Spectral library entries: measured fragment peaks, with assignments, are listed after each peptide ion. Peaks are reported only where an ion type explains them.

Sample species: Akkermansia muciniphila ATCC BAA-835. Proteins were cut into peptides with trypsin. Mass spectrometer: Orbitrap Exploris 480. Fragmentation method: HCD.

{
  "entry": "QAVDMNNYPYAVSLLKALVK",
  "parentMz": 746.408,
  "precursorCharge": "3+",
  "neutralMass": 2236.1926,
  "mz": [1301.821,1204.768,1041.704,970.023,912.503,871.605,846.986,838.470,784.572,755.310,740.730,740.406,732.945,671.482,651.414,558.397,430.303,397.172,396.192,392.160,332.161,299.172,282.145,261.124,246.093,233.131,229.095,200.103,172.108,147.113,136.076,129.102,104.053,101.071],
  "abundance": [777,154,243,112,116,462,139,110,103,310,147,127,171,152,528,113,116,361,95,89,154,181,165,136,100,145,135,323,216,192,1000,784,210,157],
  "assignment": ["y12","y11","y10","y17^2","y16^2","y8","y15^2","y15-17^2","y7","b7-18","precursor-17^3","precursor-18^3","y13^2","y6","y12^2","y5","y4","b4-17","b4-18","internal NNY","internal PYA","b3","b3-17","internal YP","internal MN","internal YP-28","internal NN","b2","a2","y1","Imm-Y","y1-18","Imm-M","a1"]
}
P(correct): 99%

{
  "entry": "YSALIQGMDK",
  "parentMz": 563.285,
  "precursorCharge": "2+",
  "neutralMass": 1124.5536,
  "mz": [962.495,944.486,875.467,858.437,804.428,691.344,578.260,561.234,560.249,450.202,435.224,432.153,417.217,407.228,402.721,393.180,385.245,355.232,322.140,317.127,304.129,299.173,298.213,272.161,262.139,251.102,242.150,233.092,223.108,186.088,185.129,157.133,147.113,136.076,130.086,129.102,101.071],
  "abundance": [427,27,567,18,307,540,284,249,98,336,53,63,20,72,16,44,25,16,109,23,334,23,21,66,84,187,40,292,406,16,45,84,62,1000,23,103,20],
  "assignment": ["y9","y9-18","y8","y8-17","y7","y6","y5","y5-17","y5-18","y4","b4","internal QGMD","b4-18","a4","y7^2","y3","internal SALI","internal LIQ","b3","internal QGM","b3-18","internal IQG","internal ALI","internal SAL","y2","b2","internal IQ","b2-18","a2","internal QG","internal AL","internal AL-28","y1","Imm-Y","y1-17","y1-18","Imm-Q"]
}
P(correct): 99%

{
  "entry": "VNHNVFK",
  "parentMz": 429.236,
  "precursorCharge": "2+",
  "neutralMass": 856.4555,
  "mz": [758.395,741.373,644.352,564.290,547.261,536.290,507.293,465.221,448.191,420.718,379.701,371.187,366.152,351.177,333.168,322.679,294.180,214.118,197.093,186.125,147.113,130.086,129.102,120.081,110.071],
  "abundance": [350,121,483,352,261,84,325,431,243,268,459,232,96,278,133,366,265,171,141,141,1000,513,981,518,367],
  "assignment": ["y6","y6-17","y5","b5","b5-17","a5","y4","b4","b4-17","precursor-17^2","y6^2","y6-17^2","internal NHN","b3","b3-18","y5^2","y2","b2","b2-17","a2","y1","y1-17","y1-18","Imm-F","Imm-H"]
}
P(correct): 99%

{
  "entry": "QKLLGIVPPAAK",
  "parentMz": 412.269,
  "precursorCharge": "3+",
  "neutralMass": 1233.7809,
  "mz": [734.493,653.435,636.413,635.424,625.442,582.361,540.350,523.326,522.340,483.292,397.282,386.240,353.217,337.186,294.181,289.187,284.197,266.150,242.150,240.134,218.150,197.128,195.113,171.113,169.134,169.097,147.113,143.118,129.102,120.081],
  "abundance": [24,153,206,190,20,103,81,116,59,1000,31,307,45,77,22,40,28,46,274,90,48,18,18,21,18,29,30,36,74,48],
  "assignment": ["b7-18","b6","b6-17","b6-18","a6","y6","b5","b5-17","b5-18","y5","internal LLGI","y4","b3-17","internal PPAA","internal VPP","y3","internal LLG","internal PPA","y5^2","b2-17","y2","internal VP","internal PP","internal LG","internal VP-28","internal PA","y1","internal LG-28","y1-18","b2-18^2"]
}
P(correct): 99%

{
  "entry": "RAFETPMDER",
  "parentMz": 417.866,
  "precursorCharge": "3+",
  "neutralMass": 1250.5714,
  "mz": [647.282,630.255,629.268,605.305,587.294,577.310,550.228,504.256,487.232,476.261,473.170,375.215,347.219,344.128,324.144,304.161,287.137,277.118,252.633,249.124,229.101,228.146,219.113,211.118,201.105,191.118,175.119,120.081,112.087,102.055],
  "abundance": [876,59,33,432,215,278,604,1000,44,275,33,487,104,122,541,779,31,43,29,31,48,83,96,30,112,395,259,559,53,200],
  "assignment": ["y5","y5-17","y5-18","b5","b5-18","a5","y4","b4","b4-17","a4","internal PMDE","b3","a3","internal PMD","y5^2","y2","y2-17","internal FE","b4^2","internal FE-28","internal PM","b2","internal AF","b2-17","internal PM-28","internal AF-28","y1","Imm-F","Imm-R-17","Imm-E"]
}
P(correct): 99%